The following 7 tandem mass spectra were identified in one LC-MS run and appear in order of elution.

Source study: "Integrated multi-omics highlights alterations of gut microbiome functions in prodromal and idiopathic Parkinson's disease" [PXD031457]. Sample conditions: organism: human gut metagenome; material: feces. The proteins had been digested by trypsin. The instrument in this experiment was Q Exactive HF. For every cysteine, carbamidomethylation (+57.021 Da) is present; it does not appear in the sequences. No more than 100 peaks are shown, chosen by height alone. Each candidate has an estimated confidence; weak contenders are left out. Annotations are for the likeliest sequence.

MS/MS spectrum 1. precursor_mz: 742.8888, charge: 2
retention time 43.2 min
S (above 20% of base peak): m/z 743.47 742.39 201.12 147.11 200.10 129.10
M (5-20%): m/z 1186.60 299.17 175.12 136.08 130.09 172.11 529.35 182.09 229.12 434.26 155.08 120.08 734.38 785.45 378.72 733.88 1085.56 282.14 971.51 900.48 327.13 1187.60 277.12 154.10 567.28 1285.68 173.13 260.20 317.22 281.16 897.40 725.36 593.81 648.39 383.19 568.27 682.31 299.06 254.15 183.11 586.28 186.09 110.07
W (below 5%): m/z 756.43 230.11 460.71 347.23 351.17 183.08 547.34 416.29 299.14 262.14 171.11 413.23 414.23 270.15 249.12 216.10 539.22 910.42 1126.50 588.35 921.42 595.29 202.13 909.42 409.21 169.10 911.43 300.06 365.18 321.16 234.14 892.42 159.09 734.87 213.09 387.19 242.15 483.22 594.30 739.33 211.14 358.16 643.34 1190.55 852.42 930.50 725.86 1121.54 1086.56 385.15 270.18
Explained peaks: 147.11 y1 +K | 260.20 y2 +I | 347.23 y3 +S | 434.26 y4 +S | 547.34 y5 +I | 648.39 y6 +T | 785.45 y7 +H | 900.48 y8 +D | 971.51 y9 +A | 1085.56 y10 +N | 1186.60 y11 +T | 593.81 y11(2+) | 1285.68 y12 +V | 643.34 y12(2+) | 200.10 b2 +QA | 299.17 b3 +V | 129.10 y1-18 | 130.09 y1-17 | 182.09 b2-18 | 183.08 b2-17 | 281.16 b3-18 | 282.14 b3-17 | 383.19 b4-17 | 568.27 b6-17 | 682.31 b7-18 | 460.71 b9-18(2+) | 172.11 a2 | 733.88 precursor-18(2+) | 734.38 precursor-17(2+) | 171.11 internal AV | 173.13 internal VT-28 | 183.11 internal VT-18 | 186.09 internal NA | 201.12 internal VT | 216.10 internal TN | 110.07 immonium H | 202.13 internal VT+i | 734.87 precursor-17(2+)+i | 1187.60 y11+i
Proposed peptide: QAVTNADHTISSIK, probability 0.99
Elemental formula: C62H105N19O23
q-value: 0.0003
Probable second peptide in the scan: DLETQSQDGTFDK (2+, m/z 742.33): 229.12 b2 | 262.14 y2 | 358.16 b3 | 409.21 y3 | 567.28 y5 | 897.40 y8 | 1126.50 y10

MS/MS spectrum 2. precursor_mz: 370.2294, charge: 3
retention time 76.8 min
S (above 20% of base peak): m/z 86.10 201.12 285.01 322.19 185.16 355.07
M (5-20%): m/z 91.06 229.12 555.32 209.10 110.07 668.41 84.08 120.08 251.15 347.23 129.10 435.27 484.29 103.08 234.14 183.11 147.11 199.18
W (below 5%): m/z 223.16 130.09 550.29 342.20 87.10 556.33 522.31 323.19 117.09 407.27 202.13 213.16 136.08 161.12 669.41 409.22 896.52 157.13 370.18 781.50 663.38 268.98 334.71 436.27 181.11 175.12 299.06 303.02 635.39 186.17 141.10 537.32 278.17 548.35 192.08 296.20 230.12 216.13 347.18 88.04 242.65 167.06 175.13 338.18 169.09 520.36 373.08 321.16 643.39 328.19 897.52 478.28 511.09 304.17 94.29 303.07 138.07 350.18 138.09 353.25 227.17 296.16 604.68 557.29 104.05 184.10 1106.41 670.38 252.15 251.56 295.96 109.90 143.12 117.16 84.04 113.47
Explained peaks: 147.11 y1 +K | 234.14 y2 +S | 347.23 y3 +I | 484.29 y4 +H | 242.65 y4(2+) | 555.32 y5 +A | 278.17 y5(2+) | 668.41 y6 +I | 334.71 y6(2+) | 781.50 y7 +L | 896.52 y8 +D | 213.16 b2 +VL | 328.19 b3 +D | 129.10 y1-18 | 130.09 y1-17 | 216.13 y2-18 | 537.32 y5-18 | 185.16 a2 | 181.11 internal AH-28 | 183.11 internal IS-18 | 199.18 internal LI-28 | 201.12 internal IS | 209.10 internal AH | 223.16 internal HI-28 | 227.17 internal LI | 229.12 internal LD | 251.15 internal HI | 322.19 internal IAH | 338.18 internal HIS | 342.20 internal LDL | 409.22 internal AHIS | 435.27 internal LIAH | 84.08 immonium K-17 | 86.10 immonium L/I | 88.04 immonium D | 110.07 immonium H | 87.10 immonium L/I+i | 186.17 a2+i | 202.13 internal IS+i | 230.12 internal LD+i | 252.15 internal HI+i | 323.19 internal IAH+i | 436.27 internal LIAH+i | 556.33 y5+i | 669.41 y6+i | 897.52 y8+i
Proposed peptide: VLDLIAHISK, probability 0.99
Elemental formula: C51H89N13O14
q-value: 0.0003

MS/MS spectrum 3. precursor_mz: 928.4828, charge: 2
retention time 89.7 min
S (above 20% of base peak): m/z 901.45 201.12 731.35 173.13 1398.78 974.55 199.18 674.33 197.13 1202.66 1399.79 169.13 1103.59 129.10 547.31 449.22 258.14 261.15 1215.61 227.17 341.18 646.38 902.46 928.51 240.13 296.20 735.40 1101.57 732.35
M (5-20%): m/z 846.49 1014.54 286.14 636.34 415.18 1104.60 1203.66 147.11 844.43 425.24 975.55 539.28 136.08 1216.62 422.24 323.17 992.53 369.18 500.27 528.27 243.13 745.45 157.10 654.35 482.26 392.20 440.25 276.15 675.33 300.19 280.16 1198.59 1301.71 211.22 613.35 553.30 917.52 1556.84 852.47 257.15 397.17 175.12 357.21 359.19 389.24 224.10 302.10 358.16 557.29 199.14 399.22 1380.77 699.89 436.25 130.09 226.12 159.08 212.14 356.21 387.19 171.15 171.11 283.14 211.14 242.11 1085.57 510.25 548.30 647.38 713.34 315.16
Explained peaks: 147.11 y1 +K | 261.15 y3 +GG | 1101.57 y12 | 1215.61 y13 +N | 227.17 b2 +LL | 356.21 b3 +E | 129.10 y1-18 | 130.09 y1-17 | 1198.59 y13-17 | 510.25 b5-18 | 199.18 a2 | 1216.62 y13+i
Proposed peptide: LLEDGINAIGLGPQGM[+15.9949]GGK, probability 0.85
Elemental formula: C79H134N22O27S
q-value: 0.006

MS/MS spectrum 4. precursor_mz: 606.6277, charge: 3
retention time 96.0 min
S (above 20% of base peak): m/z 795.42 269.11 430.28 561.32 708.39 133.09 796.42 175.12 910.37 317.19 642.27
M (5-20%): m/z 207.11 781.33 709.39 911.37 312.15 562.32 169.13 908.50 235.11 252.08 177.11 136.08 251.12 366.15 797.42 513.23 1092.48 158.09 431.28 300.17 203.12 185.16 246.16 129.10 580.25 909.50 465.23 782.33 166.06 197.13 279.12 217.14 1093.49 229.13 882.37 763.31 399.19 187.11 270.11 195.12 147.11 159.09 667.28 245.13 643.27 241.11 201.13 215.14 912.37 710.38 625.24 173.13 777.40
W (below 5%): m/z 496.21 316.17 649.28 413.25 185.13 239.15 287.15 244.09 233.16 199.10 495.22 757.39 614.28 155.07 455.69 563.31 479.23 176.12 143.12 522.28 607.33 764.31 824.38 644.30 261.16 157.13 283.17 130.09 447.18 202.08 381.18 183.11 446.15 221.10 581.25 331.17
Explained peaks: 175.12 y1 +R | 246.16 y2 +A | 317.19 y3 +A | 430.28 y4 +L | 561.32 y5 +M | 708.39 y6 +F | 795.42 y7 +S | 908.50 y8 +L | 269.11 b2 +MH | 465.23 b4 +PV | 580.25 b5 +D | 781.33 b7 +SN | 910.37 b8 +E | 455.69 b8(2+) | 158.09 y1-17 | 229.13 y2-17 | 300.17 y3-17 | 413.25 y4-17 | 777.40 y7-18 | 649.28 b6-18 | 447.18 b8-17(2+) | 1092.48 b10-18 | 241.11 a2 | 882.37 a8 | 157.13 internal LA-28 | 169.13 internal PV-28 | 173.13 internal LS-28 | 183.11 internal LS-18 | 185.13 internal LA | 197.13 internal PV | 201.13 internal LS | 202.08 internal SN | 207.11 internal SF-28 | 217.14 internal ML-28 | 235.11 internal SF | 244.09 internal NE | 245.13 internal ML | 251.12 internal FM-28 | 279.12 internal FM | 312.15 internal PVD | 316.17 internal MLA | 366.15 internal SFM | 399.19 internal PVDS | 446.15 internal DSNE | 479.23 internal LSFM | 513.23 internal PVDSN | 642.27 internal PVDSNE | 176.12 y1+i | 270.11 b2+i | 431.28 y4+i | 562.32 y5+i | 643.27 internal PVDSNE+i | 709.39 y6+i | 782.33 b7+i | 796.42 y7+i | 797.42 y7+2i | 909.50 y8+i | 911.37 b8+i | 912.37 b8+2i
Proposed peptide: MHPVDSNELSFMLAAR, probability 0.99
Elemental formula: C78H124N22O24S2
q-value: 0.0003

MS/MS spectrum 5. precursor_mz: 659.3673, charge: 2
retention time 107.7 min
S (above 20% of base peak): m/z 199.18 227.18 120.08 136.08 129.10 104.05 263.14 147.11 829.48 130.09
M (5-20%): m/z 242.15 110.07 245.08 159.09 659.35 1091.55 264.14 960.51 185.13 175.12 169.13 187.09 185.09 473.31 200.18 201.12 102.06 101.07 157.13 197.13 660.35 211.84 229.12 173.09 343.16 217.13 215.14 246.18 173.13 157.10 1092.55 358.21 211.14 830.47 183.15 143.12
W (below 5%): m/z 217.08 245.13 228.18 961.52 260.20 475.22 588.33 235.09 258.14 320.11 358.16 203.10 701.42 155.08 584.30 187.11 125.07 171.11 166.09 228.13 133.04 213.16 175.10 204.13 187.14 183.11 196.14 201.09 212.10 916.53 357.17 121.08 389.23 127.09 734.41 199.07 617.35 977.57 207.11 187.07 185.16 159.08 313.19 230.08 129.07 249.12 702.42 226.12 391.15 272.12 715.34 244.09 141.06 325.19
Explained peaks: 147.11 y1 +K | 246.18 y2 +V | 473.31 y4 +NL | 588.33 y5 +D | 701.42 y6 +L | 829.48 y8 +GA | 960.51 y9 +M | 1091.55 y10 +M | 227.18 b2 +II | 358.21 b3 +M | 129.10 y1-18 | 130.09 y1-17 | 199.18 a2 | 242.15 internal GAL | 320.11 internal MMG | 343.16 internal LDN | 357.17 internal GALD | 104.05 immonium M | 200.18 a2+i | 228.18 b2+i | 702.42 y6+i | 1092.55 y10+i
Proposed peptide: IIMMGALDNLVK, probability 0.99
Elemental formula: C58H104N14O16S2
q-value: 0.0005

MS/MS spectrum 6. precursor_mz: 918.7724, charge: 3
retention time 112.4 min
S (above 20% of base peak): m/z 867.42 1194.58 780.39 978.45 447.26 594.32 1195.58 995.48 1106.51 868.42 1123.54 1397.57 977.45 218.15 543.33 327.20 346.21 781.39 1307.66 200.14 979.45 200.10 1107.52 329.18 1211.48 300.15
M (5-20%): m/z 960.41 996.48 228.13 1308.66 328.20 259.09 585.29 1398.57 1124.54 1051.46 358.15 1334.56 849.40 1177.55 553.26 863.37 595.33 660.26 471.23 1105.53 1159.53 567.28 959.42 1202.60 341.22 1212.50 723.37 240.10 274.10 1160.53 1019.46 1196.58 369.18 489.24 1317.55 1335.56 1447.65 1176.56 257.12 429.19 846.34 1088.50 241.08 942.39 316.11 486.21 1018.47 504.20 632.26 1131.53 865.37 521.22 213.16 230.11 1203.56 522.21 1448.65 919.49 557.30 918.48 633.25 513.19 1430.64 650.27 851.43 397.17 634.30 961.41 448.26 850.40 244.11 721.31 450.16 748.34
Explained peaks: 218.15 y2 +AK | 346.21 y3 +Q | 447.26 y4 +T | 594.32 y5 +F | 723.37 y6 +E | 780.39 y7 +G | 867.42 y8 +S | 995.48 y9 +Q | 1123.54 y10 +Q | 1194.58 y11 +A | 1307.66 y12 +L | 300.15 b3 +GLE | 429.19 b4 +E | 585.29 b6 +GV | 1334.56 b12 | 1447.65 b13 +L | 200.14 y2-18 | 328.20 y3-18 | 329.18 y3-17 | 978.45 y9-17 | 489.24 y9-18(2+) | 1105.53 y10-18 | 1106.51 y10-17 | 553.26 y10-18(2+) | 1176.56 y11-18 | 1177.55 y11-17 | 200.10 internal AQ | 228.13 internal NL | 230.11 internal TQ | 241.08 internal EE-18 | 244.11 internal GW | 257.12 internal QQ | 259.09 internal EE | 274.10 internal SGE | 316.11 internal EEG | 341.22 internal NLL | 358.15 internal GWN | 450.16 internal DNYG | 471.23 internal GWNL | 521.22 internal NYGW | 448.26 y4+i | 595.33 y5+i | 781.39 y7+i | 868.42 y8+i | 979.45 y9-17+i | 996.48 y9+i | 1107.52 y10-17+i | 1124.54 y10+i | 1195.58 y11+i | 1196.58 y11+2i | 1308.66 y12+i | 1335.56 b12+i | 1448.65 b13+i
Proposed peptide: GLEEGVDNYGWNLLAQQSGEFTQAK, probability 0.99
Elemental formula: C121H180N32O42
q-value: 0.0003

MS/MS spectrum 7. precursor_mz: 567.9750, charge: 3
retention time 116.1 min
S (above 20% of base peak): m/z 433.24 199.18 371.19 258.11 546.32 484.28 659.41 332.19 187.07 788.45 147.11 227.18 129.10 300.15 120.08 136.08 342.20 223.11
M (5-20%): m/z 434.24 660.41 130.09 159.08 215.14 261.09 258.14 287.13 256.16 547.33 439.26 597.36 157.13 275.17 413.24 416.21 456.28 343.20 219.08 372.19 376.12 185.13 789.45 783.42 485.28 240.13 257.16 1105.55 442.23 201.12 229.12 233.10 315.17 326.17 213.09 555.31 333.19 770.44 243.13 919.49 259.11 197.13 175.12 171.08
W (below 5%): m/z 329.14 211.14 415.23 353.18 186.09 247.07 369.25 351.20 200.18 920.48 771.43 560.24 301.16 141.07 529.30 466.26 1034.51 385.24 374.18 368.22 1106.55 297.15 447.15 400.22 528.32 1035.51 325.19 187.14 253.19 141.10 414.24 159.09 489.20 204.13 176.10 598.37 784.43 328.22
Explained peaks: 147.11 y1 +K | 275.17 y2 +Q | 332.19 y3 +G | 433.24 y4 +T | 546.32 y5 +I | 659.41 y6 +L | 788.45 y7 +E | 919.49 y8 +M | 1034.51 y9 +D | 1105.55 y10 +A | 227.18 b2 +LL | 342.20 b3 +D | 413.24 b4 +A | 484.28 b5 +A | 597.36 b6 +I | 783.42 b8 +AD | 129.10 y1-18 | 130.09 y1-17 | 257.16 y2-18 | 258.14 y2-17 | 315.17 y3-17 | 415.23 y4-18 | 416.21 y4-17 | 528.32 y5-18 | 529.30 y5-17 | 770.44 y7-18 | 771.43 y7-17 | 466.26 b5-18 | 199.18 a2 | 385.24 a4 | 456.28 a5 | 141.07 internal TG-18 | 157.13 internal AI-28 | 159.08 internal TG | 185.13 internal AI | 186.09 internal GQ | 187.07 internal DA | 187.14 internal IT-28 | 197.13 internal IT-18 | 201.12 internal LD-28 | 215.14 internal IT | 219.08 internal DM-28 | 229.12 internal LD | 233.10 internal ME-28 | 243.13 internal EL | 247.07 internal DM | 256.16 internal AAI | 258.11 internal DAA | 261.09 internal ME | 287.13 internal TGQ | 300.15 internal LDA | 371.19 internal LDAA | 374.18 internal MEL | 376.12 internal DME | 400.22 internal ITGQ | 447.15 internal ADME | 489.20 internal DMEL | 200.18 a2+i | 259.11 internal DAA+i | 301.16 internal LDA+i | 333.19 y3+i | 372.19 internal LDAA+i | 434.24 y4+i | 485.28 b5+i | 547.33 y5+i | 598.37 b6+i | 660.41 y6+i | 784.43 b8+i | 789.45 y7+i | 1035.51 y9+i | 1106.55 y10+i
Proposed peptide: LLDAAIADMELITGQK, probability 0.99
Elemental formula: C74H128N18O25S
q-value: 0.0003